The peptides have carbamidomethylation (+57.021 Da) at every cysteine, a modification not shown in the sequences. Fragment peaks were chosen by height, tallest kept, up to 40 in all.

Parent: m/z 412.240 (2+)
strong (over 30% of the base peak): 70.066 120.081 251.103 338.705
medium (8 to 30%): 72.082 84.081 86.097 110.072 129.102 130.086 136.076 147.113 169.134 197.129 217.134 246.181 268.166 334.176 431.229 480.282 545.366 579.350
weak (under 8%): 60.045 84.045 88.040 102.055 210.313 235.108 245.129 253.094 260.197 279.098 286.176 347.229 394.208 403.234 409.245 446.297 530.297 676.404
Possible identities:
1. FPVAYVK, probability 99%
Modifications: none
Explained intensity: 77%
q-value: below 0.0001
Measured neutral mass: 822.465 Da
Residues the ladder does not order: none
Assignments: 120.08: immonium F | 338.71: y6++ | 70.07: immonium P | 72.08: immonium V | 147.11: y1 | 480.28: y4 | 129.10: y1-H2O | 169.13: internal PV-CO | 130.09: y1-NH3 | 579.35: y5 | 217.13: a2 | 246.18: y2 | 84.08: immonium K-NH3 | 431.23: internal PVAY | 268.17: internal PVA | 136.08: immonium Y | 197.13: internal PV | 334.18: internal VAY | 245.13: b2 | 676.40: y6 | 409.25: y3 | 235.11: internal AY | 403.23: prec-H2O++ | 530.30: internal PVAYV

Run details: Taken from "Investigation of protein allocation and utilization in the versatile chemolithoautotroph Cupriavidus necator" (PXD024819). The sample comes from Cupriavidus necator H16. Digestion was done with trypsin. Acquisition: HCD on Q Exactive HF.